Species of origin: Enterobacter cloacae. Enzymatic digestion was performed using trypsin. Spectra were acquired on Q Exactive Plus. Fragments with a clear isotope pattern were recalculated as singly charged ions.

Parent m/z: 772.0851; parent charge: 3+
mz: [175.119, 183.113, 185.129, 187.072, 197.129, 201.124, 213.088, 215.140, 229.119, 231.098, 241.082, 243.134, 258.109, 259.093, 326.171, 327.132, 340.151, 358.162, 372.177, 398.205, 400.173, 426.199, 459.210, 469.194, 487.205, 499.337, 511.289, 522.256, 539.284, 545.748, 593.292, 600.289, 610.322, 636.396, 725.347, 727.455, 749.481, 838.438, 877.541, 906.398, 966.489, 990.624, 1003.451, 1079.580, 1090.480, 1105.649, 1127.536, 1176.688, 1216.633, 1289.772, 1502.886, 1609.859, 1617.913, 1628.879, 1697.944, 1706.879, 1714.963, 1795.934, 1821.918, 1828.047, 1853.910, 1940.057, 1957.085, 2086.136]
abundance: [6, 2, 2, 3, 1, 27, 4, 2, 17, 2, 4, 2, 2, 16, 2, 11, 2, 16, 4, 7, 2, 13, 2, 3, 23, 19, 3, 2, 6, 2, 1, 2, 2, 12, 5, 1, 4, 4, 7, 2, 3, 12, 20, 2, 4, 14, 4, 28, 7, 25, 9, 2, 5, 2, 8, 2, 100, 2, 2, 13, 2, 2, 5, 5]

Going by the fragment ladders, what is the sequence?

The 3+ precursor ion, m/z 772.0851, has neutral mass 2313.233 Da.

With water plus a proton (19.018) as the starting point, the y ladder from the C-terminus reads:
y1 175.119: +156.101 = R
y? 499.337: +324.218 = an unassigned stretch
y? 636.396: +137.059 = H
y? 749.481: +113.085 = L/I
y? 877.541: +128.060 = Q
y? 990.624: +113.083 = L/I
y? 1105.649: +115.025 = D
y? 1176.688: +71.039 = A
y? 1289.772: +113.084 = L/I
y? 1502.886: +213.114 = a gap, perhaps G + R, or N + V
y? 1617.913: +115.027 = D
y? 1714.963: +97.050 = P
y? 1828.047: +113.084 = L/I
y? 1957.085: +129.038 = E
y? 2086.136: +129.051 = E
How far from the last y ion to MH+? 228.10 = a gap, perhaps D + L/I, or E + V, or M + P, or N + N

b series from the N-terminal end, starting value H+ (1.007):
b2 229.119: +228.112 = a gap, perhaps D + L/I, or E + V, or M + P
b3 358.162: +129.043 = E
b4 487.205: +129.043 = E
b5 600.289: +113.084 = L/I

Combined: (228.112 Da)EELPD(213.114 Da)LADLQLH(324.218 Da)R. These steps give only the mass of each gap. Each L may be isoleucine.

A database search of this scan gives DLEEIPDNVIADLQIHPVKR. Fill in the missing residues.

Gap 228.112 -> DL (228.111)
Gap 213.114 -> NV (213.111)
Gap 324.218 -> PVK (324.216)
Its calculated mass is 2313.233 Da, and the precursor gives 2313.233.

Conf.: 0.99
Fragment assignments:
175.119 y1
185.129 int(IA)
187.072 int(AD)
197.129 int(PV)
201.124 a2
213.088 int(PD)
215.140 int(LE-28)
229.119 b2
231.098 int(EE-28)
241.082 int(EE-18)
243.134 int(LE)
259.093 int(EE)
326.171 int(IPD)
327.132 int(PDN)
340.151 b3-18
358.162 b3
372.177 int(LEE)
426.199 int(PDNV)
459.210 a4
469.194 b4-18
487.205 b4
499.337 y4
539.284 int(PDNVI)
600.289 b5
610.322 int(PDNVIA)
636.396 y5
749.481 y6
877.541 y7
990.624 y8
1105.649 y9
1176.688 y10
1289.772 y11
1502.886 y13
1617.913 y14
1697.944 y15-17
1714.963 y15
1828.047 y16
1940.057 y17-17
1957.085 y17
2086.136 y18